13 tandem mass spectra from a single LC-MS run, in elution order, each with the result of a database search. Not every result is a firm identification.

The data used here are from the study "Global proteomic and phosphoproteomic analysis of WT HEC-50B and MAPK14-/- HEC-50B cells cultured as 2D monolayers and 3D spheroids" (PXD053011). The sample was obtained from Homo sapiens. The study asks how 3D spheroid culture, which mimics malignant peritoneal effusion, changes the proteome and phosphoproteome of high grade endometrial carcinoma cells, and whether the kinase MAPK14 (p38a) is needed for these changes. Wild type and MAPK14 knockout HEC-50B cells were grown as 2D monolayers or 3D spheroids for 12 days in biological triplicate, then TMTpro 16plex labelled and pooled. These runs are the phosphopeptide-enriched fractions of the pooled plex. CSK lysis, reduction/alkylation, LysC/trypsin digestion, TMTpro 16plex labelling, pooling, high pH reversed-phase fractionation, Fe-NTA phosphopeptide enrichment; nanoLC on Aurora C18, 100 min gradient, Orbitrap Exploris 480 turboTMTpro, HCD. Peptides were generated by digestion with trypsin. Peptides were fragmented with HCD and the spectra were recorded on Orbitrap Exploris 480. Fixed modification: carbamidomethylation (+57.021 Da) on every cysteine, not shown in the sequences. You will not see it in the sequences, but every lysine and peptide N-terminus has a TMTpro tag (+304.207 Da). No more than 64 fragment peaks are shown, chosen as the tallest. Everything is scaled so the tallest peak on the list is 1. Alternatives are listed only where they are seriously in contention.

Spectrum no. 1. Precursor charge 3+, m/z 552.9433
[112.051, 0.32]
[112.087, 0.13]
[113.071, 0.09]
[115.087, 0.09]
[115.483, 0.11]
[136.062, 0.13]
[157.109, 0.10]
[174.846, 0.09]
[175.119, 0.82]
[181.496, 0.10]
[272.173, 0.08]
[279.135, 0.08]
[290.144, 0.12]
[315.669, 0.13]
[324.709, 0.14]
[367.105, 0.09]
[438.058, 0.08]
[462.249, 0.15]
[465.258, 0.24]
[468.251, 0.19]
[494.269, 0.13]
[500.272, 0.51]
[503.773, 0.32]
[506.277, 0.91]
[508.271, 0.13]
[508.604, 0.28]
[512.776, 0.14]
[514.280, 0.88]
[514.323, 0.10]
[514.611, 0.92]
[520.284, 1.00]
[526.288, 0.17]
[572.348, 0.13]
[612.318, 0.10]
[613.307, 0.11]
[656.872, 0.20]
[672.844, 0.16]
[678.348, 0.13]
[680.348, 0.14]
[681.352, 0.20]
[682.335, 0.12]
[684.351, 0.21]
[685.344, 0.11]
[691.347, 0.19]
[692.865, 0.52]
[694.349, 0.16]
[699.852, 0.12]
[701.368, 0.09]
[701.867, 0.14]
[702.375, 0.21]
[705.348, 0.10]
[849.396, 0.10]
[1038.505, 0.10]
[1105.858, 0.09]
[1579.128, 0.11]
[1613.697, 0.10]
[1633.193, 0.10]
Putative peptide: no peptide assigned

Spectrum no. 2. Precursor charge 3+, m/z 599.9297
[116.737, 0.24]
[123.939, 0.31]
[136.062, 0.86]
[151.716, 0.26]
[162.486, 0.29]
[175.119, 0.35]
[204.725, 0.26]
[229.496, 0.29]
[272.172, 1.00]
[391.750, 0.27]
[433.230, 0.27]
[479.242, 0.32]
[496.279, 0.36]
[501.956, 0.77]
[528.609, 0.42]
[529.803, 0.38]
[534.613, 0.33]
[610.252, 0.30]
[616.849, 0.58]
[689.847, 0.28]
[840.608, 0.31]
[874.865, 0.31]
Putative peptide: unknown

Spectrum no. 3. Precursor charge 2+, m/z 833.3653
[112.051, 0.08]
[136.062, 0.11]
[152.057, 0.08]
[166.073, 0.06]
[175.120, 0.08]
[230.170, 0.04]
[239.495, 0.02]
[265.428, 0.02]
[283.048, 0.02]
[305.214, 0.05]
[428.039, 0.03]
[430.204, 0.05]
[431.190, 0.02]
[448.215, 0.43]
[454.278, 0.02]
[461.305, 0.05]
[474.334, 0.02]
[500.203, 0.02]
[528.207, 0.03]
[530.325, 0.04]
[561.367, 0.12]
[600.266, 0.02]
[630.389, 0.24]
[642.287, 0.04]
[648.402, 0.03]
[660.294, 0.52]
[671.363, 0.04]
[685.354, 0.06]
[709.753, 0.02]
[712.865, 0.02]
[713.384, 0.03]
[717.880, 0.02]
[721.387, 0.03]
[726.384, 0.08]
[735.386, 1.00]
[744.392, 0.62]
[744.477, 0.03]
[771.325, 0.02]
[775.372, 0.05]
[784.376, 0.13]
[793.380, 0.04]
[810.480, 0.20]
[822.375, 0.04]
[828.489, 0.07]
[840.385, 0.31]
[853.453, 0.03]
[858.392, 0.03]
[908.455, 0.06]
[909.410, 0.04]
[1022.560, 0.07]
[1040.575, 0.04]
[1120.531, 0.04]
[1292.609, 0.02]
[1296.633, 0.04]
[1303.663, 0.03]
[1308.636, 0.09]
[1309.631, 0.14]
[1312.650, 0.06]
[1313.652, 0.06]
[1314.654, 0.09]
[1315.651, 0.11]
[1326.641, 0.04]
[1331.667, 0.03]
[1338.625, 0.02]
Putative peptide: unassigned

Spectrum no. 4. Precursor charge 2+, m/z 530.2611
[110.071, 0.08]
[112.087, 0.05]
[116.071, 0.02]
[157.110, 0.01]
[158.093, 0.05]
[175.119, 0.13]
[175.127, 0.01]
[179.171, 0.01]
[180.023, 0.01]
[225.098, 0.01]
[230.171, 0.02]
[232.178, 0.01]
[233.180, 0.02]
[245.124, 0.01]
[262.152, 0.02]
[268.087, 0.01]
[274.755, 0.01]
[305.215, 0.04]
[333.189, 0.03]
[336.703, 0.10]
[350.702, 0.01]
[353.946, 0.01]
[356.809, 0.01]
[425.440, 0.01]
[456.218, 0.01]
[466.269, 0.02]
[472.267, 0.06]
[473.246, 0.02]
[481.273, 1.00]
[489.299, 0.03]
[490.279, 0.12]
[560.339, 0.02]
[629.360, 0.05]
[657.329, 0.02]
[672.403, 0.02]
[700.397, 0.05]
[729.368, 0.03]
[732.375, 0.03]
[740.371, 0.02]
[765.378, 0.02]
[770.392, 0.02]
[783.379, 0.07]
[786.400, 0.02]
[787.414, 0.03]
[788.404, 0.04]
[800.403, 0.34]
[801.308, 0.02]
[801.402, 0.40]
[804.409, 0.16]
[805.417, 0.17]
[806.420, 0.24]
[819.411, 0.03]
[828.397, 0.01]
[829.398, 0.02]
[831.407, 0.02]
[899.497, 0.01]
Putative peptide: PSAS[Phospho]ASR (0.75)
Annotation: 112.087 [R-NH3 immonium], 157.110 [y_1-H2O], 158.093 [y_1-NH3], 175.119 [y_1], 245.124 [y_2-NH3], 262.152 [y_2], 305.215 [whole tag], 333.189 [y_3], 473.246 [y_5-H3PO4], 481.273 [precursor-H3PO4^2+], 489.299 [b_2], 560.339 [b_3], 629.360 [b_4-H3PO4], 700.397 [b_5-H3PO4]

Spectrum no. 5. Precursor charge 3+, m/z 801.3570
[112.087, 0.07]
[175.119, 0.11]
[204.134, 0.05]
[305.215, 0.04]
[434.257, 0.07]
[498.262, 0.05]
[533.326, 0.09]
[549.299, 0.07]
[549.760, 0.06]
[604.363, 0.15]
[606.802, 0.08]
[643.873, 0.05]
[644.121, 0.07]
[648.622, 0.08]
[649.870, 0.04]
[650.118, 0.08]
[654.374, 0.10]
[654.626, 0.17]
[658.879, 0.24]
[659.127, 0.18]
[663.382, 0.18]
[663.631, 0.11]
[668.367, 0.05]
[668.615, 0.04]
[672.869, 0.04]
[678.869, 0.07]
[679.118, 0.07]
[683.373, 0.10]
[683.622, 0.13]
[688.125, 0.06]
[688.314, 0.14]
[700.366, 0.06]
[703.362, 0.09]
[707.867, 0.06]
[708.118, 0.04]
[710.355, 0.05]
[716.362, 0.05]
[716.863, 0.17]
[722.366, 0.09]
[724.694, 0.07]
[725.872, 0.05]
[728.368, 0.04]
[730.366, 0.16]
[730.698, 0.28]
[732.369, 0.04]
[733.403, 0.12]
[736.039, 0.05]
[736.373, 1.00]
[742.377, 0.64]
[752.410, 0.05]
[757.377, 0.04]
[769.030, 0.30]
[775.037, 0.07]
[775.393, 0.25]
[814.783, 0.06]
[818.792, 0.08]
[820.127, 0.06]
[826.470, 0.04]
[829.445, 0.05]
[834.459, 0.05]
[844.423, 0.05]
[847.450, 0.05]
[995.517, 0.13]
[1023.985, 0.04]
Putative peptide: unknown

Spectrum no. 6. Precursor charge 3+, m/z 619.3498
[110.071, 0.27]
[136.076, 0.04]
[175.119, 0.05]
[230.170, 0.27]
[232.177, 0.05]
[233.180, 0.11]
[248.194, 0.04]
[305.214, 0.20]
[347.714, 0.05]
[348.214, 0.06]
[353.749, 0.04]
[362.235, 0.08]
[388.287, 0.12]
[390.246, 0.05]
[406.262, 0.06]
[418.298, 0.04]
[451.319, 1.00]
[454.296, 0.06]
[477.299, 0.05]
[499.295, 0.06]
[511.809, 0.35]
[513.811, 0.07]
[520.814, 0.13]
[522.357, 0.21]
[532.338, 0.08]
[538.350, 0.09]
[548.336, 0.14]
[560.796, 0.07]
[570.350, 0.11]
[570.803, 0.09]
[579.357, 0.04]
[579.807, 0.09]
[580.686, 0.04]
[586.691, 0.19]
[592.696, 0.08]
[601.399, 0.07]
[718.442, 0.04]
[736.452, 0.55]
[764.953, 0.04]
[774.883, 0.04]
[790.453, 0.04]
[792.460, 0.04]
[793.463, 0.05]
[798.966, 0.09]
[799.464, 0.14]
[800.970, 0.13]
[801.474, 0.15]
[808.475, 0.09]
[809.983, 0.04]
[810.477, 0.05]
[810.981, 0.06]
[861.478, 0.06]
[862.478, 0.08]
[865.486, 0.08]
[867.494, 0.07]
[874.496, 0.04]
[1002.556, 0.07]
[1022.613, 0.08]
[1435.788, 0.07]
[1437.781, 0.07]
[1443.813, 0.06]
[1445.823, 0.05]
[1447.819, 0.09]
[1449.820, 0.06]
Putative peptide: TKS[Phospho]DPTSK (0.90)
PTMs: phosphorylation on S3
Intensity explained: 39%
Annotation: 305.214 [whole tag], 406.262 [b_1], 451.319 [y_1], 454.296 [b_3-H3PO4^2+], 511.809 [b_4-H3PO4^2+], 538.350 [y_2], 560.796 [b_4^2+], 586.691 [precursor-H3PO4^3+], 718.442 [y_4-H2O], 736.452 [y_4], 1022.613 [b_4-H3PO4]

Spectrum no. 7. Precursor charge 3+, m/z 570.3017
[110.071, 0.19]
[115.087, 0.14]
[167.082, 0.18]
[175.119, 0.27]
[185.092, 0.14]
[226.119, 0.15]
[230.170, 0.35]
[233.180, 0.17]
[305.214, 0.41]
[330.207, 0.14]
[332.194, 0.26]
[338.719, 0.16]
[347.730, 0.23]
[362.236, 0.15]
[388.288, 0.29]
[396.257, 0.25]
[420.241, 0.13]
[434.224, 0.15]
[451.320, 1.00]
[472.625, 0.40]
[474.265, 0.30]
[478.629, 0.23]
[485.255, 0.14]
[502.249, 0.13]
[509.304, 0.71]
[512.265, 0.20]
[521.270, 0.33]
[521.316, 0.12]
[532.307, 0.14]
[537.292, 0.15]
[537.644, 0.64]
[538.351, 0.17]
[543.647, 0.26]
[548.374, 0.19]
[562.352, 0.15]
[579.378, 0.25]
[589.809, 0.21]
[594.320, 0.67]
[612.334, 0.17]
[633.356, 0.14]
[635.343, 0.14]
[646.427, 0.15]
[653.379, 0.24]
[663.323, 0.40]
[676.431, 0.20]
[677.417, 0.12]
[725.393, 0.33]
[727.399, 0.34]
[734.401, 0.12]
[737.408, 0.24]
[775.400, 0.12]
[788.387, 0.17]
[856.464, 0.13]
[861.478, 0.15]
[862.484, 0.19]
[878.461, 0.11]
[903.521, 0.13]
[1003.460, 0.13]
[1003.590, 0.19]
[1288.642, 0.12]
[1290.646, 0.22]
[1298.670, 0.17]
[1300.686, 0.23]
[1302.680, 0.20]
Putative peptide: GYS[Phospho]PPESRK (0.55)
Annotation: 305.214 [whole tag], 338.719 [y_3-H2O^2+], 347.730 [y_3^2+], 362.236 [b_1], 451.320 [y_1], 509.304 [y_6^2+], 537.644 [precursor-H3PO4^3+], 594.320 [b_3-H3PO4], 676.431 [y_3-H2O], 677.417 [y_3-NH3], 903.521 [y_5-NH3]

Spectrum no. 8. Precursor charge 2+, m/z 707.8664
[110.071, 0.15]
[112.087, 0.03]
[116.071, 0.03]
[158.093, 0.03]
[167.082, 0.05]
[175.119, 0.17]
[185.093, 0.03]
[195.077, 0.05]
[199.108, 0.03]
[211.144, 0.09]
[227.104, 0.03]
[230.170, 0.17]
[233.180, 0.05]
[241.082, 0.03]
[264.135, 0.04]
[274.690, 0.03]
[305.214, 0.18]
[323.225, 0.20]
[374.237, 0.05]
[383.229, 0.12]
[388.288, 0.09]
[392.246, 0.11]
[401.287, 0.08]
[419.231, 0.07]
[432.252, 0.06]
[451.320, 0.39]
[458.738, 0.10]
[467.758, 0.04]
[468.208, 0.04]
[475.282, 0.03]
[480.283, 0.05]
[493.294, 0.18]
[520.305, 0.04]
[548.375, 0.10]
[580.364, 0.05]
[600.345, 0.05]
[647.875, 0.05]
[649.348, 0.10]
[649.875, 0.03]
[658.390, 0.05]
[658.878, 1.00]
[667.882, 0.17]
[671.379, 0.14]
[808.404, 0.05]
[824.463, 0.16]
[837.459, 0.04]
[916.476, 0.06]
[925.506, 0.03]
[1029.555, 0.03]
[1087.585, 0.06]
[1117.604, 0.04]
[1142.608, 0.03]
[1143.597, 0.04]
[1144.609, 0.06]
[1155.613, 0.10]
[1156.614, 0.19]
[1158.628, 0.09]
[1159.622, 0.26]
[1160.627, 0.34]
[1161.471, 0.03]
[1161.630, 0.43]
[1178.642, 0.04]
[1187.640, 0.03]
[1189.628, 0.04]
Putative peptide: STPS[Phospho]QELLR (0.90)
PTMs: phosphorylation on S4
Intensity explained: 32%
Annotation: 112.087 [R-NH3 immonium], 158.093 [y_1-NH3], 175.119 [y_1], 305.214 [whole tag], 392.246 [b_1], 401.287 [y_3], 475.282 [b_2-H2O], 493.294 [b_2], 658.390 [y_5], 658.878 [precursor-H3PO4^2+], 824.463 [y_7-H3PO4], 916.476 [b_6-H3PO4], 925.506 [y_8-H3PO4], 1029.555 [b_7-H3PO4]

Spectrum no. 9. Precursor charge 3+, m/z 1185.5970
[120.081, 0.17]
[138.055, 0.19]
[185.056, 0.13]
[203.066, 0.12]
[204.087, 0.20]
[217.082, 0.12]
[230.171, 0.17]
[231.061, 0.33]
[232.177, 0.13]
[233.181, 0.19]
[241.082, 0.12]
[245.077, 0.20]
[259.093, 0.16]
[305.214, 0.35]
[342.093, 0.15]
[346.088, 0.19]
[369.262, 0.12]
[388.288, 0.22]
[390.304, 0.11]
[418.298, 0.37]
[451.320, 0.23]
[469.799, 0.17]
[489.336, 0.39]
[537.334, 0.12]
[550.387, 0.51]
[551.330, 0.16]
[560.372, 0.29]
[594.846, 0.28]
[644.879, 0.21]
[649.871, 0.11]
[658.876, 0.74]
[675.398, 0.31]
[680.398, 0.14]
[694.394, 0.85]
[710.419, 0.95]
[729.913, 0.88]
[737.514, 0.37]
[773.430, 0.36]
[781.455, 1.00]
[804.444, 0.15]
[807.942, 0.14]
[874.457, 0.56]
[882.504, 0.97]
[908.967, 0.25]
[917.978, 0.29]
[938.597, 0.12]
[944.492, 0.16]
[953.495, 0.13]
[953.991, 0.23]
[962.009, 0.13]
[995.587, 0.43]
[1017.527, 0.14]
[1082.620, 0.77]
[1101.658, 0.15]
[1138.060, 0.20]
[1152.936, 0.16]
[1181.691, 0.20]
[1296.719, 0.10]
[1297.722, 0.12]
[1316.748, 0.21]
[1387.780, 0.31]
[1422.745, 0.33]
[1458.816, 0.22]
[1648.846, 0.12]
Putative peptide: unassigned

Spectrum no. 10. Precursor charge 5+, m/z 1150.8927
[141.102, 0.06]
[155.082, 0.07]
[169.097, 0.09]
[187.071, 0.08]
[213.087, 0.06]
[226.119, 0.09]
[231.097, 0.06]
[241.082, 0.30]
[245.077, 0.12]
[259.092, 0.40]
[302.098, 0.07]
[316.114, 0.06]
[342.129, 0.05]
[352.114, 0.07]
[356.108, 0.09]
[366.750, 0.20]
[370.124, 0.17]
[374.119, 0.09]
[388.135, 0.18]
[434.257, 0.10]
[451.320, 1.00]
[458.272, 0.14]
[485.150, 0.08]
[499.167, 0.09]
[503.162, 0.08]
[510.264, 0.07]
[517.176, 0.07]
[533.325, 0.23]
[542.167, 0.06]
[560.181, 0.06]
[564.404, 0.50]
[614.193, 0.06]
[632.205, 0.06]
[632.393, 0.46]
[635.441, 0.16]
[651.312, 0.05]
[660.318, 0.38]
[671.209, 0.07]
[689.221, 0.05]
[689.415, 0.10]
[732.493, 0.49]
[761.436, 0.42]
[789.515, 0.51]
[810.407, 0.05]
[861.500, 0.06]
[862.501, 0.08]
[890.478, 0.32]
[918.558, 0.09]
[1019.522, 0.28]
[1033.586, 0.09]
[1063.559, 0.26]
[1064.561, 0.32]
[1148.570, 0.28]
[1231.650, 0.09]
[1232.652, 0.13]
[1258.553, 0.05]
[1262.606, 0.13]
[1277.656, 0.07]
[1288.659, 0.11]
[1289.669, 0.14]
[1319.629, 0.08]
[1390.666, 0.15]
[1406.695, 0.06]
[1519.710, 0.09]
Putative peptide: unassigned

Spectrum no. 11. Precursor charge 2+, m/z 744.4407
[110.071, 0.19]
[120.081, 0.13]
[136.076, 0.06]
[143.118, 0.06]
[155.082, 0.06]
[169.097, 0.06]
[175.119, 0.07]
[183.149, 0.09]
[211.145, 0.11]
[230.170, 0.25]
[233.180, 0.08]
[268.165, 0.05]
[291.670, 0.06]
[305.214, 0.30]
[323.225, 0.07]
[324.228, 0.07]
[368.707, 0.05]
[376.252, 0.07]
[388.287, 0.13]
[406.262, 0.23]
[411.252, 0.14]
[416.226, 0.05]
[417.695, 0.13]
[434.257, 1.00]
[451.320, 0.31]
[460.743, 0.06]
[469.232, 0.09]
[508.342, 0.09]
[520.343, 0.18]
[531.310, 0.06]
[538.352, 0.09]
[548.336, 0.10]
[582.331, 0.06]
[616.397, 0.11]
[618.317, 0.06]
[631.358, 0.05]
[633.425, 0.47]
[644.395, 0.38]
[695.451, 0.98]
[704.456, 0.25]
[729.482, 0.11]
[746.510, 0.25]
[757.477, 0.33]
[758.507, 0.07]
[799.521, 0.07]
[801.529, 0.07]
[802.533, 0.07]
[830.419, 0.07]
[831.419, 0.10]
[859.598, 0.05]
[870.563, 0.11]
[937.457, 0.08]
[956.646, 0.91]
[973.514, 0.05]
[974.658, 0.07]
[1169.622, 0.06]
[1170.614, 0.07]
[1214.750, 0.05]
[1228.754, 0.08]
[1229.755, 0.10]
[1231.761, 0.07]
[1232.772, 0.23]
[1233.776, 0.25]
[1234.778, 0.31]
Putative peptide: EPLIIS[Phospho]K (0.70); else EPLILS[Phospho]K (0.15)
Leucine and isoleucine cannot be told apart here.
Annotation (top candidate): 183.149 [internal PL-CO], 211.145 [internal PL], 305.214 [whole tag], 324.228 [internal PLI], 406.262 [a_1], 434.257 [b_1], 451.320 [y_1], 520.343 [y_2-H3PO4], 531.310 [b_2], 616.397 [a_3], 618.317 [y_2], 633.425 [y_3-H3PO4], 644.395 [b_3], 695.451 [precursor-H3PO4^2+], 729.482 [a_4], 746.510 [y_4-H3PO4], 757.477 [b_4], 859.598 [y_5-H3PO4], 870.563 [b_5], 956.646 [y_6-H3PO4]

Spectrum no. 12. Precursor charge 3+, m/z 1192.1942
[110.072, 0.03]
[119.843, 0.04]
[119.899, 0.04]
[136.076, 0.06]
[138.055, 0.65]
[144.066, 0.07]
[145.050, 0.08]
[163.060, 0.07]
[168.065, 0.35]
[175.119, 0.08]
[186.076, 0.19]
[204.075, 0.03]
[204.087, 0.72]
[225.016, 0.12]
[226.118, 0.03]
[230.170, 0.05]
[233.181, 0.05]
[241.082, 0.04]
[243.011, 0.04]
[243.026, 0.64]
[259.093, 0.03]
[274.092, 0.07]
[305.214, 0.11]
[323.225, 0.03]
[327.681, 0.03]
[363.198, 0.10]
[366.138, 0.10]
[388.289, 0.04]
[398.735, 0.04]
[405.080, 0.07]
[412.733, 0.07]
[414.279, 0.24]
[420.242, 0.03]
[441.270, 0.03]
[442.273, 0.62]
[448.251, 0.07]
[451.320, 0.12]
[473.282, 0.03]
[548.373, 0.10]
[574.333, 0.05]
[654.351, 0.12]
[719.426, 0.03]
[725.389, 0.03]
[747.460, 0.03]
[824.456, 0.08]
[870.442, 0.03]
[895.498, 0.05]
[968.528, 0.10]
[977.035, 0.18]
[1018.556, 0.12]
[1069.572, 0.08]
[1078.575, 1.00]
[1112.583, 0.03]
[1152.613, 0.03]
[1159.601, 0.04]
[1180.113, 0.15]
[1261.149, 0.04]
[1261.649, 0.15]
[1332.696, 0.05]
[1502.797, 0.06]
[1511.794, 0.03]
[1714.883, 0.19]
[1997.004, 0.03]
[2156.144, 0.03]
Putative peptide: not identified

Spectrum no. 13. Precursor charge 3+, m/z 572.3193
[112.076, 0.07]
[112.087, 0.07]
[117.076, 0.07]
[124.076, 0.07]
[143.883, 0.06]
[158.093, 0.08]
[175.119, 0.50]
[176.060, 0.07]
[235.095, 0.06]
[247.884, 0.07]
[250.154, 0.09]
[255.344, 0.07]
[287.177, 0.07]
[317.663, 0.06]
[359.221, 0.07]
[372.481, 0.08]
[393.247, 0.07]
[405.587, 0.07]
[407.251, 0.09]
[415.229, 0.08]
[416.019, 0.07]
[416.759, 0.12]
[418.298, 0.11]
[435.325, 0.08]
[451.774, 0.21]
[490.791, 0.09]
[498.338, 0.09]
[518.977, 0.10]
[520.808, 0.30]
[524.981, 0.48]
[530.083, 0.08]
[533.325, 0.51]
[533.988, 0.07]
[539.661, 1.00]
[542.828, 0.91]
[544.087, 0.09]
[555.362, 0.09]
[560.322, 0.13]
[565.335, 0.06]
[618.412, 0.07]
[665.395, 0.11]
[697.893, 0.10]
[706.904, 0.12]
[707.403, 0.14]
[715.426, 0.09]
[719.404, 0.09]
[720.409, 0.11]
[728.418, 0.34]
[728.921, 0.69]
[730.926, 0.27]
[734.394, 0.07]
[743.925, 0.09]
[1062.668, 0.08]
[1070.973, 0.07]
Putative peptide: no peptide assigned